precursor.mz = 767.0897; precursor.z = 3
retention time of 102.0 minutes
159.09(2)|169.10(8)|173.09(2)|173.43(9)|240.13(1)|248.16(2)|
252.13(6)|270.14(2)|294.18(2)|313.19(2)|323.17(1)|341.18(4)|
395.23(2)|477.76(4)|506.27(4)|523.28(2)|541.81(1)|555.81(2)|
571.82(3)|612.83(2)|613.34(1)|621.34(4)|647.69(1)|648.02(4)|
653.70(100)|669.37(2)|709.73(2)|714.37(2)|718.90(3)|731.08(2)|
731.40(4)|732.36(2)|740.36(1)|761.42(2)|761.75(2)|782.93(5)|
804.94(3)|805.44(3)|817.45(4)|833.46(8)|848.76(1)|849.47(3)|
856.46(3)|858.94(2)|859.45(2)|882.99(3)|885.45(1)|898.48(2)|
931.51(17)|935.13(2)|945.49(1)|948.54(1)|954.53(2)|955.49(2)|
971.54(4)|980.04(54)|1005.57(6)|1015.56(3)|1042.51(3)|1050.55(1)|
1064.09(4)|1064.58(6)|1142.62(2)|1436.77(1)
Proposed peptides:
1. ATPAPPVGPALGQHGVNIVQFTK (0.99)
Precursor mass error: -0.5 ppm | Share of listed intensity explained: 46% | Measured neutral mass: 2298.247 Da | Order not shown by the fragments: A1-T2, P9-A10, L11-Q13, N17-V19, T22-K23
Fragment annotation: 169.10 PA internal | 173.09 b2 | 248.16 y2 | 252.13 b3-H2O | 270.14 b3 | 294.18 PPV internal | 313.19 a4 | 323.17 b4-H2O | 341.18 b4 | 395.23 y3 | 523.28 y4 | 571.82 y10++ | 709.73 y21+++ | 761.42 p-NH3+++ | 804.94 y15++ | 833.46 y16++ | 849.47 y7 | 859.45 b10 | 882.99 y17++ | 931.51 y18++ | 948.54 y8 | 954.53 b11-H2O | 971.54 y19-NH3++ | 980.04 y19++ | 1005.57 y9 | 1015.56 y20++ | 1064.09 y21++ | 1064.58 y21++ iso1 | 1142.62 y10

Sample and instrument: The proteins underwent trypsin digestion. Tandem mass spectra were obtained on Orbitrap Fusion.